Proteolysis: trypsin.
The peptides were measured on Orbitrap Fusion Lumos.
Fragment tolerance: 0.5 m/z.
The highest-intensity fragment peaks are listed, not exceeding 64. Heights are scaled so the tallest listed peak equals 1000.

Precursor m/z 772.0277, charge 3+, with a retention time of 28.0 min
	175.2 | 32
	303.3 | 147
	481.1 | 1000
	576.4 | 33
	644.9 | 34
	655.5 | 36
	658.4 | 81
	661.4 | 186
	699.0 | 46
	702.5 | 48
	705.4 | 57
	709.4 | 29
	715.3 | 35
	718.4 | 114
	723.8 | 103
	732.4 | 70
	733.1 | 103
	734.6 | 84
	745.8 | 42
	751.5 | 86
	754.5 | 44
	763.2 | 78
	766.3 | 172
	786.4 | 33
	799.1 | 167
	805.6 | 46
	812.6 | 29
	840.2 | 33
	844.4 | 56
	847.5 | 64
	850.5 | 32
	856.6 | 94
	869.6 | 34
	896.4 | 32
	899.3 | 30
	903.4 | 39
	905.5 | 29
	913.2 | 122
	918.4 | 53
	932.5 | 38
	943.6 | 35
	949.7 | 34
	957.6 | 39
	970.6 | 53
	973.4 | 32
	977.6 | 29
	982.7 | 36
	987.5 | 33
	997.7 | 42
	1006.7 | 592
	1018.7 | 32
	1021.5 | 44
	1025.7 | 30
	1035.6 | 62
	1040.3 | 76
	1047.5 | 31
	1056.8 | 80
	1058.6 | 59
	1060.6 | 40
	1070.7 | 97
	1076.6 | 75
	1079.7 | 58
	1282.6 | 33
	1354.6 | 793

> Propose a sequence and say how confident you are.
1. FADRLDEASAYDVREASDGAR, probability 0.99

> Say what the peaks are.
| m/z | ion |
|---|---|
| 481.1 | y9++ |
| 1354.6 | b12+ |
| 1006.7 | b18++ |
| 661.4 | y18+++ |
| 766.3 | precursor-H2O+++ |
| 799.1 | y15++ |
| 303.3 | y3+ |
| 913.2 | y17++ |
| 718.4 | b6+ |
| 1070.7 | b20++ |
| 856.6 | y16++ |
| 734.6 | y14++ |
| 1076.6 | b10+ |
| 847.5 | b7+ |
| 705.4 | y7+ |
| 844.4 | y8-NH3+ |
| 918.4 | b8+ |
| 699.0 | y13++ |
| 805.6 | b14++ |
| 655.5 | y12++ |
| 943.6 | y9-NH3+ |
| 987.5 | b9-H2O+ |
| 576.4 | y6+ |
| 175.2 | y1+ |
| 905.5 | b16++ |

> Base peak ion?
m/z 481.1 corresponds to y9++, i.e. the last 9 residues (VREASDGAR), charge 2+.

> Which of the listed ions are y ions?
y1, y3, y6, y7, y9, y12, y13, y14, y15, y16, y17 and y18.